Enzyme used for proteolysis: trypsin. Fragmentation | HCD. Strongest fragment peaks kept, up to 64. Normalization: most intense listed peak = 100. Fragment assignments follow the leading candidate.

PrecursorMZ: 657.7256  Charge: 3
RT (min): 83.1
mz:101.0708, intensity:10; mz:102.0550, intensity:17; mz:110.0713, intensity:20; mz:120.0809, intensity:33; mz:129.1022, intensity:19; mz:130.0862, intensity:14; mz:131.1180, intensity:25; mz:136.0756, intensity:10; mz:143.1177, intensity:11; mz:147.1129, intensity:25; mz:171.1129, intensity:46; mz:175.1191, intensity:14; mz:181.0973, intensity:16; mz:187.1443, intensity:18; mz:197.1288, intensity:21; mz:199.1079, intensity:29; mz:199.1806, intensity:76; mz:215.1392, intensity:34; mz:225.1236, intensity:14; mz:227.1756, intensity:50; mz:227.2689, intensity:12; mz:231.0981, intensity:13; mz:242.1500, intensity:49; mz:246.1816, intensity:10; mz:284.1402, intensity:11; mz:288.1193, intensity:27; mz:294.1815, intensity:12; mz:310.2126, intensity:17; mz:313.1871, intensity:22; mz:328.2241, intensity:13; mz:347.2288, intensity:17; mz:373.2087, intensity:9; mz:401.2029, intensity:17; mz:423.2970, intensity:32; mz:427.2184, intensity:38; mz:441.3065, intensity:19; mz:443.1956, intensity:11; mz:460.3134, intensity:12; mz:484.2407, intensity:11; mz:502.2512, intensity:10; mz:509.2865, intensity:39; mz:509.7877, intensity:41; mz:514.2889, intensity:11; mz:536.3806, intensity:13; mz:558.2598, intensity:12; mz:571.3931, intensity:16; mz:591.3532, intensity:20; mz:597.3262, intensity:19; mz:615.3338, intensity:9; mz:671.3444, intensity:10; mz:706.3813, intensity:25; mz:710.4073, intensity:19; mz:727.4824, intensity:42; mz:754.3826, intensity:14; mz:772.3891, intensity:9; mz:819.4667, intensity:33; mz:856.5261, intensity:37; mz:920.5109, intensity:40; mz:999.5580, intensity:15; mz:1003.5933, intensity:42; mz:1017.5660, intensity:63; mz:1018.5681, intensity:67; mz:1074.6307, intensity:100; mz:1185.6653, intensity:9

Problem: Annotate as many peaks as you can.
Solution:
y1	147.1129
y2	246.1816
y3	347.2288
y4	460.3134
y5	591.3532
y6	706.3813
y7	819.4667
y8	920.5109
y9	1017.5660
y9^2	509.2865
b2	227.1756
b4	441.3065
y1-18	129.1022
y1-17	130.0862
y9-18	999.5580
b4-18	423.2970
b5-18	536.3806
a2	199.1806
internal-TEG	288.1193
internal-IIT-18	310.2126
internal-IIT	328.2241
internal-ITEG	401.2029
internal-PTLD	427.2184
internal-PTLDM	558.2598
internal-PTLDML	671.3444
immonium E	102.0550
y9^2+i	509.7877
y9+i	1018.5681

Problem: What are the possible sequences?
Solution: LIITITEGIPTLDMLTVK
Assignment confidence: probable, 90%
Looks chimeric with: LQAFEGVVIAIR/2 at m/z 658.39, with y1 175.1191, b2 242.1500, b3 313.1871, y5 571.3931, y7 727.4824, y8 856.5261, y9 1003.5933, y10 1074.6307